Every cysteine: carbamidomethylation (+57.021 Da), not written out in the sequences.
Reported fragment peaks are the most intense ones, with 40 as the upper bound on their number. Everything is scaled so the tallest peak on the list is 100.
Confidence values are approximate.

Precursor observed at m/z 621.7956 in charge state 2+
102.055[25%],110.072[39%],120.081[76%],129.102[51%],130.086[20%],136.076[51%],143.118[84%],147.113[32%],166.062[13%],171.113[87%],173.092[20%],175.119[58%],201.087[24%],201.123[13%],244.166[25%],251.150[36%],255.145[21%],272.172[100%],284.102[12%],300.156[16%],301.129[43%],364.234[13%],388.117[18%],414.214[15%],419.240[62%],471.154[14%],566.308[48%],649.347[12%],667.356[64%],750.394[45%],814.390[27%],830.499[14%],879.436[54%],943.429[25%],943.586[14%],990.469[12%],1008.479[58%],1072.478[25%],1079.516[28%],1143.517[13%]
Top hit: VAEEM[+15.9949]TFFPR (99%)
Mods: oxidation on M5
Molecular formula: C56H83N13O17S
Calculated monoisotopic mass: 1241.5751 Da
Cleavages seen: 9 of 9
Taxon: Homo sapiens
Assignments:
102.055[25%] [immonium E],110.072[39%] [none],120.081[76%] [immonium F],129.102[51%] [none],130.086[20%] [none],136.076[51%] [none],143.118[84%] [a2],147.113[32%] [none],166.062[13%] [none],171.113[87%] [b2],173.092[20%] [AE-28 internal],175.119[58%] [y1],201.087[24%] [AE internal],201.123[13%] [none],244.166[25%] [none],251.150[36%] [none],255.145[21%] [y2-17],272.172[100%] [y2],284.102[12%] [none],300.156[16%] [b3],301.129[43%] [none],364.234[13%] [none],388.117[18%] [none],414.214[15%] [none],419.240[62%] [y3],471.154[14%] [none],566.308[48%] [y4],649.347[12%] [y5-18],667.356[64%] [y5],750.394[45%] [y6-64],814.390[27%] [y6],830.499[14%] [none],879.436[54%] [y7-64],943.429[25%] [y7],943.586[14%] [none],990.469[12%] [none],1008.479[58%] [y8-64],1072.478[25%] [y8],1079.516[28%] [y9-64],1143.517[13%] [y9]

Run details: Organism(s): Homo sapiens. Recorded for this sample: strain: VCaP; material: prostate cancer cell line. The peptides result from digestion with trypsin. Mass spectrometer Q Exactive Plus, fragmentation HCD.